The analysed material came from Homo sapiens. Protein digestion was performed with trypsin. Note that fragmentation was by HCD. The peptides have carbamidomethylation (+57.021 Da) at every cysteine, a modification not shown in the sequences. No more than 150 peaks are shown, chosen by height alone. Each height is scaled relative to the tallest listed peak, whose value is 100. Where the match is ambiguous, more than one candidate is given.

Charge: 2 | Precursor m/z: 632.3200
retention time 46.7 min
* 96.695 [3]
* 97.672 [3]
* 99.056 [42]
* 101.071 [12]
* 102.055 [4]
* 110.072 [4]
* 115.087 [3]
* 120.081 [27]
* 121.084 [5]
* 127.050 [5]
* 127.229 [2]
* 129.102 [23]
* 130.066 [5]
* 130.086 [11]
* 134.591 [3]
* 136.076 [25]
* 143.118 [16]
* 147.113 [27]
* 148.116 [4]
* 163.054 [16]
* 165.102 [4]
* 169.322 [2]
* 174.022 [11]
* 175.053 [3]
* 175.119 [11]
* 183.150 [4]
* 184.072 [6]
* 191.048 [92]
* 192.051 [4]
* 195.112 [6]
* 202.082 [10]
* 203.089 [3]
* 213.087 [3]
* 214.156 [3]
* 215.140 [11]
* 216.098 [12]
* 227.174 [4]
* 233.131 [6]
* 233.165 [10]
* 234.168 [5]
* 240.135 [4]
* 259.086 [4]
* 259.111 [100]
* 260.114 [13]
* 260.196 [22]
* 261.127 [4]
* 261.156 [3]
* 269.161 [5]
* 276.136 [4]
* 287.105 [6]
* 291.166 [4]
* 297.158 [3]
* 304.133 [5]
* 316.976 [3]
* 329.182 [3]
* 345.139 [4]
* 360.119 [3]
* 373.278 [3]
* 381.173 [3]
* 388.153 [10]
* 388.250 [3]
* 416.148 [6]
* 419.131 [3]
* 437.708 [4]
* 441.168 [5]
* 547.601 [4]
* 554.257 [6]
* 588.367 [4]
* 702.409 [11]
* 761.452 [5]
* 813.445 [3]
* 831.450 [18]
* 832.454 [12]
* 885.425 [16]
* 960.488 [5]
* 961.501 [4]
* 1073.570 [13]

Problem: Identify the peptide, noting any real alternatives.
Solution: [Carbamyl]-M[Oxidation]LEENTNILK
Conf.: 90%

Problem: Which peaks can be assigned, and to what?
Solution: 102.055 is imm(E), 129.102 is y1-H2O, 130.086 is y1-NH3, 147.113 is y1, 148.116 is y1+i, 163.054 is a1, 191.048 is b1, 192.051 is b1+i, 260.196 is y2, 276.136 is a2, 304.133 is b2, 329.182 is internal-TNI, 345.139 is internal-ENT, 373.278 is y3, 588.367 is y5, 702.409 is y6, 813.445 is y7-H2O, 831.450 is y7, 832.454 is y7+i, 960.488 is y8, 1073.570 is y9

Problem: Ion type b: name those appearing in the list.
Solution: b1 and b2.

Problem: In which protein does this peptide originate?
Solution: Tropomodulin-3 (TMOD3, Q9NYL9), residues 308 to 317.

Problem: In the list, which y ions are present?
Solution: y1, y2, y3, y5, y6, y7, y8 and y9.